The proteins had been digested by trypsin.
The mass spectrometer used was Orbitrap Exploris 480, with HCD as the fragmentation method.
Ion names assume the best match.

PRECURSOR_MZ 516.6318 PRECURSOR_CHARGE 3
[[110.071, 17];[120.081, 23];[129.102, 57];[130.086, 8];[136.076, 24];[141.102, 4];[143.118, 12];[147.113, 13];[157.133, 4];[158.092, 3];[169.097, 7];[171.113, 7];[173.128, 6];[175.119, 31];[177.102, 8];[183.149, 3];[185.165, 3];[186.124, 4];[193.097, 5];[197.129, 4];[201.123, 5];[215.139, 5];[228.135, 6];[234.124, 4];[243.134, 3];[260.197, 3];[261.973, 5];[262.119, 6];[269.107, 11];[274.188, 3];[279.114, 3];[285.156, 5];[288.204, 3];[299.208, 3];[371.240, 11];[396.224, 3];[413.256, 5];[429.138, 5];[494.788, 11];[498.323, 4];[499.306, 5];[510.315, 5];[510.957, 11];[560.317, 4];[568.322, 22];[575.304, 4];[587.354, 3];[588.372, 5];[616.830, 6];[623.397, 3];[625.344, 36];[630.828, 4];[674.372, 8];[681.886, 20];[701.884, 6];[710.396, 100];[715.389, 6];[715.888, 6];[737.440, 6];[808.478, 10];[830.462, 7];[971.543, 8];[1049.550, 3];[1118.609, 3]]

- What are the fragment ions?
  175.119 y(1) | 274.188 y(2) | 371.240 y(3) | 494.788 y(8)(2+) | 568.322 y(9)(2+) | 625.344 y(10)(2+) | 681.886 y(11)(2+) | 710.396 y(12)(2+) | 186.124 b(2) | 299.208 b(3) | 560.317 b(5) | 158.092 y(1)-NH3 | 510.315 y(4)-NH3 | 623.397 y(5)-NH3 | 737.440 y(6)-NH3 | 808.478 y(7)-NH3 | 971.543 y(8)-NH3 | 1118.609 y(9)-NH3 | 616.830 y(10)-NH3(2+) | 701.884 y(12)-NH3(2+) | 169.097 b(2)-NH3 | 141.102 b(3)-H2O(2+) | 396.224 b(4)-NH3 | 510.957 p-NH3(3+) | 143.118 GL-CO internal | 171.113 GL internal | 197.129 PV internal | 228.135 LN internal | 234.124 NF-CO internal | 262.119 NF internal | 285.156 GLN internal | 120.081 F immonium | 136.076 Y immonium

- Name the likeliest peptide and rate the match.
  #1 KGLNFYANIRPVR - 99%

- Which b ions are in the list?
  b2, b3 and b5.

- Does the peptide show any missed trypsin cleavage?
  After K1; 1 in total.

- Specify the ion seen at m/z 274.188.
  m/z 274.188 is y(2): the last 2 residues (VR), charge 1+.